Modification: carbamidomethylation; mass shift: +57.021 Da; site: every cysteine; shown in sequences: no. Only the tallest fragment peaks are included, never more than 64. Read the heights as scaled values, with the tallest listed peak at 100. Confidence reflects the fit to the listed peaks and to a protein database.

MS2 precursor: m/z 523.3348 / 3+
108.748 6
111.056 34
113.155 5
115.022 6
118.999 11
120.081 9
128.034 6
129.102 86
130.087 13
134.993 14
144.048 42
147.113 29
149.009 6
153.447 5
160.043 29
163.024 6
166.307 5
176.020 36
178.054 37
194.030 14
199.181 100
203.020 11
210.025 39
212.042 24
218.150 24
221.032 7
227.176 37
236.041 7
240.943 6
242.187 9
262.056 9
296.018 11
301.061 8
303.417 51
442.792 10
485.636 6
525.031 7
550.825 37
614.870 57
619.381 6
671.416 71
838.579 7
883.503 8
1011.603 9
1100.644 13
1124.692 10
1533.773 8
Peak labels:
ion	m/z
y1 +K	147.11
y2 +A	218.15
y8++	442.79
y10 +TD	1100.64
y10++	550.83
y11++ +K	614.87
y12++ +I	671.42
b2 +LI	227.18
b11++	619.38
y1-H2O	129.10
y1-NH3	130.09
a2	199.18
int(IK)	242.19
Suggested sequence: LIIKTDVIRNAIAK, 99%
Mods: none
Formula: C71H130N20O19
Calculated mass: 1566.9821 Da
Backbone bonds with an ion: 7 of 13
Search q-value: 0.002
Protein match: Uncharacterized protein, isoform A (Dvir\GJ14769, B4MEJ1)
Species: Drosophila virilis
Observed mass: 1566.983 Da

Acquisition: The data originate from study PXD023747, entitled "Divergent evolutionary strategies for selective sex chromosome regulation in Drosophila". The sample was taken from Drosophila virilis. Recorded for this sample: treatment: FLAG-only control pull-down; extract: anti-FLAG affinity purification, on-bead tryptic digest. Digested with trypsin. Setup: Q Exactive HF, HCD.